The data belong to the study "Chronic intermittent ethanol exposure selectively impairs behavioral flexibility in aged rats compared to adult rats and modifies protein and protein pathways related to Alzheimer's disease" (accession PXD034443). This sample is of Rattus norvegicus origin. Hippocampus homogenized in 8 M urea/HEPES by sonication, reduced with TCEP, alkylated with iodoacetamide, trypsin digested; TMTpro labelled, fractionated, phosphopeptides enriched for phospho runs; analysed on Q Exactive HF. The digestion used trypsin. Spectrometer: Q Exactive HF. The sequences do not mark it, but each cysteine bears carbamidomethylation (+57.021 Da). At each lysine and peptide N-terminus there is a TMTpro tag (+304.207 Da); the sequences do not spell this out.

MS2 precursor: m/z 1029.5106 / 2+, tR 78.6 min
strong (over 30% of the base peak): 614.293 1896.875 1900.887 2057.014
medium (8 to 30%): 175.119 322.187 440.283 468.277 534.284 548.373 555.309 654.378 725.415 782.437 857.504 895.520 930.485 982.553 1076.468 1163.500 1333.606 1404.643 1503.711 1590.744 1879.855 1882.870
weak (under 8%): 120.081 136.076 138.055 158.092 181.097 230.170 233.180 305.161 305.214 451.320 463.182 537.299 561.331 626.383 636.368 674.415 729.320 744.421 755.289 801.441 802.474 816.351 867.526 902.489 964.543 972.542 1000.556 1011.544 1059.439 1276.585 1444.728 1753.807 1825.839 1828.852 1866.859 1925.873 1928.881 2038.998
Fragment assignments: 175.119 y1 +R | 322.187 y2 +F | 614.293 y4 +YE | 729.320 y5 +D | 816.351 y6 +S | 1076.468 y8 +PY | 1163.500 y9 +S | 1276.585 y10 +L | 1333.606 y11 +G | 1404.643 y12 +A | 1503.711 y13 +V | 1590.744 y14 +S | 468.277 b1 +Y | 555.309 b2 +S | 654.378 b3 +V | 725.415 b4 +A | 782.437 b5 +G | 895.520 b6 +L | 982.553 b7 +S | 1444.728 b11 | 158.092 y1-NH3 | 305.161 y2-NH3 | 1059.439 y8-NH3 | 537.299 b2-H2O | 636.368 b3-H2O | 964.543 b7-H2O | 440.283 a1 | 626.383 a3 | 867.526 a6 | 463.182 internal PYSD | 755.289 internal PYSDYE | 120.081 Imm-F | 136.076 Imm-Y | 305.214 intact tag
Ranking:
1. YSVAGLSPYSDYEFR [secure]
Monoisotopic mass: 2057.0067 Da; Mass error: -0.0 ppm; Intensity explained: 47%; Backbone bonds with an ion: 12 of 14; Protein match: protein-tyrosine-phosphatase (Ptprd, A0ABK0LD14); Residues: 381-395; Taxon: Rattus norvegicus; Residues whose order the peaks leave open: P8-Y9, Y12-E13